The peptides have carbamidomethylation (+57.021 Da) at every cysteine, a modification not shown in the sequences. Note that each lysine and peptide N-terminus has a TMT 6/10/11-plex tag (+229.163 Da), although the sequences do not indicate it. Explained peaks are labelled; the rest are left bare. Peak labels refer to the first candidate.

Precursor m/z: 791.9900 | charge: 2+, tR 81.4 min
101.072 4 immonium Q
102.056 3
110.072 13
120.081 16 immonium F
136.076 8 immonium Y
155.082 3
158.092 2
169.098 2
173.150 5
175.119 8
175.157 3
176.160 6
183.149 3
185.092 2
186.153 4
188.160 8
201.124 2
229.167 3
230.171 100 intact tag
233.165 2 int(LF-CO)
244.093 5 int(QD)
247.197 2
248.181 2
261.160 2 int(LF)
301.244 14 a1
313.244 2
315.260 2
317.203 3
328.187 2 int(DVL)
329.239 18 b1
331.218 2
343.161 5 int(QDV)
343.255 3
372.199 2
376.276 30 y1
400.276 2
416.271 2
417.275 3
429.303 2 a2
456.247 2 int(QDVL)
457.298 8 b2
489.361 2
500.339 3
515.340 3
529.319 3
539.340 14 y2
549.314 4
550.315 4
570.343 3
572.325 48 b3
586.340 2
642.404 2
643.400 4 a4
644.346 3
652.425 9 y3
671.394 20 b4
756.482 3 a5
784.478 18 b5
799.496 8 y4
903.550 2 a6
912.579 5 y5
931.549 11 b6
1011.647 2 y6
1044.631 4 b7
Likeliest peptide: VQDVLFLYK (prob. 99%)
Modified residues: only the fixed ones | Chemical formula: C71[13C]8H125N13[15N]2O18 | Monoisotopic mass: 1581.9536 Da | Intensity explained: 75% | Organism: Mus musculus | Neutral mass: 1581.965 Da | Residues the ladder does not order: none

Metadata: Sample origin: Mus musculus. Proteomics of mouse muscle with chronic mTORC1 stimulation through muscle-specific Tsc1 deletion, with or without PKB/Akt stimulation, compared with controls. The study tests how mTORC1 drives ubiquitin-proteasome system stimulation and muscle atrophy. Experimental condition: material: skeletal muscle. Digestion protease: trypsin. MS used: Q Exactive HF.